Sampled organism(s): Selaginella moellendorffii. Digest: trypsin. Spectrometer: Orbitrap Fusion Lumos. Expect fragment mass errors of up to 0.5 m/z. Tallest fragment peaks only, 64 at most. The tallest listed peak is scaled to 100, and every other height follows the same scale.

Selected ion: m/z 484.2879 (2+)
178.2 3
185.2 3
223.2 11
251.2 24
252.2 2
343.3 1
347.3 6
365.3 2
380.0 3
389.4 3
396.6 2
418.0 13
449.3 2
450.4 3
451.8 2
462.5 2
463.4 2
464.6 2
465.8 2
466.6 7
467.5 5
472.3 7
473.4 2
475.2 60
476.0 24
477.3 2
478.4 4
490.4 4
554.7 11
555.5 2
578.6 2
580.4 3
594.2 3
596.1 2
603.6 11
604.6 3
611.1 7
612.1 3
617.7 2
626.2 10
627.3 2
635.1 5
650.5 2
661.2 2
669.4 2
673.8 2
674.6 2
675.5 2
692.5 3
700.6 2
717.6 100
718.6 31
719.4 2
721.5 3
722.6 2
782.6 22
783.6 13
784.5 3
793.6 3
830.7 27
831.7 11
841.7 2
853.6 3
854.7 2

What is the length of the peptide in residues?
It contains 8 residues.

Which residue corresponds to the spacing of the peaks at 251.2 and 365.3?
The gap amounts to 114.1; the matching residue is asparagine (N) at residue mass 114.0.

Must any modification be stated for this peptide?
No, there is none to report.

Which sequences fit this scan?
HLNLTLTR
Certainty: 99%

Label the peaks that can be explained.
[(389.4, "y3"), (490.4, "y4"), (603.6, "y5"), (717.6, "y6"), (830.7, "y7"), (251.2, "b2"), (365.3, "b3"), (478.4, "b4"), (692.5, "b6"), (793.6, "b7"), (700.6, "y6-NH3"), (347.3, "b3-H2O"), (223.2, "a2"), (450.4, "a4"), (475.2, "parent-H2O++"), (604.6, "y5 M+1"), (718.6, "y6 M+1"), (831.7, "y7 M+1")]